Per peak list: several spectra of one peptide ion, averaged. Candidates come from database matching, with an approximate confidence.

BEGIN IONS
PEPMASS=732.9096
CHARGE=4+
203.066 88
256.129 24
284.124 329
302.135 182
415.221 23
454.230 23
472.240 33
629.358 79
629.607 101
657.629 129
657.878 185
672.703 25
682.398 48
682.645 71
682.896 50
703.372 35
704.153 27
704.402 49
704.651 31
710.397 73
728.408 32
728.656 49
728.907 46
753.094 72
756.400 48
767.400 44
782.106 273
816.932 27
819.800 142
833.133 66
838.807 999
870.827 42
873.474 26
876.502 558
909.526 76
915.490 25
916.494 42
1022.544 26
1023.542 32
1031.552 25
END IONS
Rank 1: DSVIGLSKINRIVQFFAQRPQVQER, probability 99%
Mods: none; Molecular formula: C130H214N40O37; Monoisotopic mass: 2927.6094 Da; Matched intensity: 92%; Organism: Escherichia coli
Peak annotations:
ion	m/z
y_6	756.400
y_11(2+)	703.372
y_12(2+)	767.400
y_13(2+)	816.932
y_14(2+)	873.474
y_16(3+)	672.703
y_17(3+)	710.397
y_18(3+)	753.094
y_19(3+)	782.106
y_20(3+)	819.800
y_21(3+)	838.807
y_22(3+)	876.502
y_22(4+)	657.629
y_23(4+)	682.398
y_24(4+)	704.153
b_2	203.066
b_3	302.135
b_4	415.221
b_5	472.240
b_16(2+)	909.526
b_22(3+)	833.133
y_8-H2O	1022.544
y_8-NH3	1023.542
b_3-H2O	284.124
b_5-H2O	454.230
precursor-H2O(4+)	728.408
precursor-NH3(4+)	728.656
y_22(4+) M+1	657.878
y_23(4+) M+1	682.645
y_23(4+) M+2	682.896
y_24(4+) M+1	704.402
y_24(4+) M+2	704.651
precursor-NH3(4+) M+1	728.907

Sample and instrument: The material is from Escherichia coli. Fragmentation was done with HCD.